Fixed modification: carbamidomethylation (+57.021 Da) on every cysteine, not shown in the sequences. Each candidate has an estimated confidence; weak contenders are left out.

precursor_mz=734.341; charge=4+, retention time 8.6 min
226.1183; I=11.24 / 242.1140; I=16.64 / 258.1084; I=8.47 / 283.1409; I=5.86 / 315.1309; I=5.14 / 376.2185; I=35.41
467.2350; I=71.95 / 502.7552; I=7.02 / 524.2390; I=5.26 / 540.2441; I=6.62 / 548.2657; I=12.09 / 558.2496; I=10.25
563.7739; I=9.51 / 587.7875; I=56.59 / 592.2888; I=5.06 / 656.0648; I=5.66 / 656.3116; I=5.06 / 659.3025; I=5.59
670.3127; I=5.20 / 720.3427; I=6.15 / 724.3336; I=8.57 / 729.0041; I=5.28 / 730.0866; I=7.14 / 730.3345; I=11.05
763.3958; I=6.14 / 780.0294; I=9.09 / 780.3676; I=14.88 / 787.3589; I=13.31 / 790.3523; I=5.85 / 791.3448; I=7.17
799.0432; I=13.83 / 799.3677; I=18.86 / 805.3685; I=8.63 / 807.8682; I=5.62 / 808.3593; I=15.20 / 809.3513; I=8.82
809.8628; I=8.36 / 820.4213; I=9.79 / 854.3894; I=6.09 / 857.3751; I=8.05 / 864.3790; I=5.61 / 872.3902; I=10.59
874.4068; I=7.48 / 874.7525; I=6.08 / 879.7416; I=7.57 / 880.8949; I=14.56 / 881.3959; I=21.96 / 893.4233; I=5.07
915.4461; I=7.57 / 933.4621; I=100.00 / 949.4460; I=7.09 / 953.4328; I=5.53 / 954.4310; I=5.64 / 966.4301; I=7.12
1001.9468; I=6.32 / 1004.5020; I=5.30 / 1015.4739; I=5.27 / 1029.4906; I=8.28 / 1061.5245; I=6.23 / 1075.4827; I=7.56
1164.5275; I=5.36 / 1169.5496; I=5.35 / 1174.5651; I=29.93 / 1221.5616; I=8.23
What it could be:
1. GPSGPQGP[Oxidation]GGPP[Oxidation]GP[Oxidation]KGNSGEP[Oxidation]GAP[Oxidation]GSKGDTGAK [very low, 30%]
2. GP[Oxidation]SGPQGPGGPP[Oxidation]GP[Oxidation]KGNSGEP[Oxidation]GAP[Oxidation]GSKGDTGAK [very low, 25%]
3. GPSGP[Oxidation]QGPGGPP[Oxidation]GP[Oxidation]KGNSGEP[Oxidation]GAP[Oxidation]GSKGDTGAK [very low, 10%]
These differ only in where the modification sits.
Measured neutral mass: 2933.335 Da
Interpreted peaks, taking the likeliest candidate:
mz,ion
376.2185,y4
548.2657,y6
763.3958,y8
820.4213,y9
933.4621,y10
467.2350,y10 2+
1004.5020,y11
502.7552,y11 2+
1061.5245,y12
1174.5651,y13
587.7875,y13 2+
724.3336,y16 2+
809.8628,y18 2+
540.2441,y18 3+
1015.4739,y22 2+
242.1140,b3
524.2390,b6
808.3593,b10
1075.4827,b13
880.8949,b20 2+
915.4461,y10-H2O
790.3523,b10-H2O
791.3448,b10-NH3
807.8682,b19-NH3 2+
872.3902,b20-NH3 2+
780.3676,a10
730.0866,p-NH3 4+
226.1183,internal PQ
258.1084,internal P[Oxidation]GS
283.1409,internal GPQ
558.2496,internal P[Oxidation]GSKGD
730.3345,p-NH3 4+ M+1
881.3959,b20 2+ M+1

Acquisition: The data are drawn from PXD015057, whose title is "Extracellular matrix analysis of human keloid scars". Sample organism: Homo sapiens. The sample: material: dermis (de-epithelialized skin); extract: 4 M guanidine hydrochloride (integral ECM fraction). The enzyme used for digestion was trypsin. Measured on Q Exactive.